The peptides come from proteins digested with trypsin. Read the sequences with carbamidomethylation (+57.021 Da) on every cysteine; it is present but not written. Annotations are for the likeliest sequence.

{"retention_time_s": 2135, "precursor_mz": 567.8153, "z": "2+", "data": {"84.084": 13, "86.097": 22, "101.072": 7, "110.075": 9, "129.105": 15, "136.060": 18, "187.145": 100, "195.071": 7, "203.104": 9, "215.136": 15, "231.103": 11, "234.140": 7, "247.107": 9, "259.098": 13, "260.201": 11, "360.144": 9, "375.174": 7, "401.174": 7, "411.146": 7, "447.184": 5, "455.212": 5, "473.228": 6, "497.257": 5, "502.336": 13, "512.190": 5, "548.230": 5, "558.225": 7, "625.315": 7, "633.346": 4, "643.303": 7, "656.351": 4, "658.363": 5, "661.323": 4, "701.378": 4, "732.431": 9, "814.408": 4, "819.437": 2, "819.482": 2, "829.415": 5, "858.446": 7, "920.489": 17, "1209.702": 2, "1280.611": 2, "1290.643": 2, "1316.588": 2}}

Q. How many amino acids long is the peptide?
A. Number of residues: 10.

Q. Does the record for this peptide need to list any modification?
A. No, none to report.

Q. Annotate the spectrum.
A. y2 +LK = 260.20; y4 +EL = 502.34; y6 +TE = 732.43; y7 +S = 819.44; y8 +T = 920.49; b2 +TI = 215.14; y1-H2O = 129.11; a2 = 187.15; int(TE-CO) = 203.10; int(TE) = 231.10; int(EE) = 259.10; int(TEE) = 360.14; int(TEEL) = 473.23; imm(K-NH3) = 84.08; imm(L/I) = 86.10

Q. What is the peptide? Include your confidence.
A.
  TITSTEELLK (confidence 99%)

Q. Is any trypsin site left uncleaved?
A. Missed cleavages: none.

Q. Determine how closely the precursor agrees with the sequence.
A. Calc. m/z 567.8163, error -1.7 ppm.

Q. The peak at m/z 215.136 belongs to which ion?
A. For m/z 215.136, the assignment is b2: the first 2 residues (TI), charge 1+.

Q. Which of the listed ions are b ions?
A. b2.